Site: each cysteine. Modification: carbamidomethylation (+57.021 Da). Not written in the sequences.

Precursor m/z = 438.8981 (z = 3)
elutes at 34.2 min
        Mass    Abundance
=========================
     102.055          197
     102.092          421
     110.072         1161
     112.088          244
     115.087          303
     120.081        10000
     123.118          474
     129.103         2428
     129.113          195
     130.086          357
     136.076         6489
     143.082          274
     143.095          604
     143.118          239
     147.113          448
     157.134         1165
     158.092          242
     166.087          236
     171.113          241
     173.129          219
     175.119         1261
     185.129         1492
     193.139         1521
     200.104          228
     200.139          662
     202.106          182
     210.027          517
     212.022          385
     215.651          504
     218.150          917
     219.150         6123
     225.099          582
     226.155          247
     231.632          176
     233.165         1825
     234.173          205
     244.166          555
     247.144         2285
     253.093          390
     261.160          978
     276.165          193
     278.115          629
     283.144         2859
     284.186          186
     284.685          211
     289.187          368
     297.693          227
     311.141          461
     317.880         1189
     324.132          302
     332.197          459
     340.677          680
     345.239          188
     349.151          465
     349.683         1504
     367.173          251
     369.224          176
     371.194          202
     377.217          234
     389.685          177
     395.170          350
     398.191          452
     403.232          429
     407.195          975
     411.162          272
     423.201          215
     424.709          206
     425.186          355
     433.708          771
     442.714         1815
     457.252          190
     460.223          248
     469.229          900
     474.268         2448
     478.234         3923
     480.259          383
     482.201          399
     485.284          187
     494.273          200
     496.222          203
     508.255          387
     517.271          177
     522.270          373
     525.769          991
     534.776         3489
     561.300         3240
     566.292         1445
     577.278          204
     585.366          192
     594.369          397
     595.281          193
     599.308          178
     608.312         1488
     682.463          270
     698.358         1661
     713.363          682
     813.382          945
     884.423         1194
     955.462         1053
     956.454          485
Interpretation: VFLAADHSPTTR
Assignment confidence: high, 99%
PTMs: none
Elemental formula: C58H91N17O18
Theoretical neutral mass: 1313.6728 Da
Backbone bonds with an ion: 11 of 11
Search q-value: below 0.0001
Organism: Ectocarpus siliculosus
Neutral mass: 1313.672 Da
Fragment annotation:
  175.119 y1
  276.165 y2
  377.217 y3
  474.268 y4
  561.300 y5
  698.358 y6
  349.683 y6++
  813.382 y7
  407.195 y7++
  884.423 y8
  442.714 y8++
  955.462 y9
  478.234 y9++
  534.776 y10++
  608.312 y11++
  247.144 b2
  158.092 y1-NH3
  340.677 y6-H2O++
  398.191 y7-H2O++
  433.708 y8-H2O++
  469.229 y9-H2O++
  525.769 y10-H2O++
  219.150 a2
  115.087 internal-AA-CO
  143.082 internal-AA
  157.134 internal-LA-CO
  185.129 internal-LA
  225.099 internal-HS
  233.165 internal-FL-CO
  253.093 internal-DH
  261.160 internal-FL
  324.132 internal-ADH
  332.197 internal-FLA
  371.194 internal-LAAD
  395.170 internal-AADH
  403.232 internal-FLAA
  411.162 internal-ADHS
  423.201 internal-HSPT
  110.072 imm. H
  112.088 imm. R-NH3
  120.081 imm. F
  129.113 imm. R

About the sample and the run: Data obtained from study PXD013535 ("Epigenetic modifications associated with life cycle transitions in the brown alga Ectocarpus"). The sample is from Ectocarpus siliculosus. Recorded for this sample: strain: Ec32; material: histones from isolated nuclei; extract: acid-extracted histones, SDS-PAGE gel band, protease digest. The proteins underwent trypsin digestion. Measured on Q Exactive HF-X (HCD).